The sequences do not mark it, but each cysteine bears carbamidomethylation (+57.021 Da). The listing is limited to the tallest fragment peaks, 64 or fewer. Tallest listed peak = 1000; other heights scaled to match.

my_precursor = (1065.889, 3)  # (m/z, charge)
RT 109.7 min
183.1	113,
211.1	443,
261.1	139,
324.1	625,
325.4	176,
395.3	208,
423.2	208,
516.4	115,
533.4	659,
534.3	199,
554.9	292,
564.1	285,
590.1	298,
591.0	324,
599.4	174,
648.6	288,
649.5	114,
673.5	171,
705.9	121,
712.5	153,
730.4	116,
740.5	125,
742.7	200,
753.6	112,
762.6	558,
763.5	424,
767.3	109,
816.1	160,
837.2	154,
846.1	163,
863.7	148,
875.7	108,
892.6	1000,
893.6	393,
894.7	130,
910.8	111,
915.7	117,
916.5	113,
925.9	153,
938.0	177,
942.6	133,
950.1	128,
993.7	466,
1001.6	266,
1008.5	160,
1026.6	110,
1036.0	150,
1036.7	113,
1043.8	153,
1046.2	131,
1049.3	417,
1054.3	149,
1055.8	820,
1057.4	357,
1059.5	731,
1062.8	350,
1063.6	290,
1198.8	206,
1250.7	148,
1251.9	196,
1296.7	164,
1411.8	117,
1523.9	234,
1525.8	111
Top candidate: SPDGPNATAVDTAVNIPILVWATPYVPFGGR
Probability correct: 90%
Mods: none
Formula: C147H223N37O43
Calculated mass: 3194.6400 Da
Bond coverage: 9 of 30
Ions assigned: {"y5-NH3": 516.4, "y5": 533.4, "y5 isotope": 534.3, "b12++": 564.1, "b15++": 705.9, "a8": 712.5, "b8": 740.5, "b16-H2O++": 753.6, "b16++": 762.6, "y15++": 837.2, "y8": 892.6, "y9": 993.7, "b11-NH3": 1008.5, "y19++": 1036.0, "y11": 1250.7, "b14": 1296.7, "b16": 1523.9}

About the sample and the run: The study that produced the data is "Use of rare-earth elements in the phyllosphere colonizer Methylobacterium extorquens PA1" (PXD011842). Source species: Methylorubrum extorquens PA1. Conditions of this sample: strain: PA1; material: bacterial cells. Proteolysis was carried out with trypsin. The peptide ions were fragmented by HCD; the mass spectrometer was Orbitrap Fusion. MS2 resolution: low (0.5 m/z tolerance).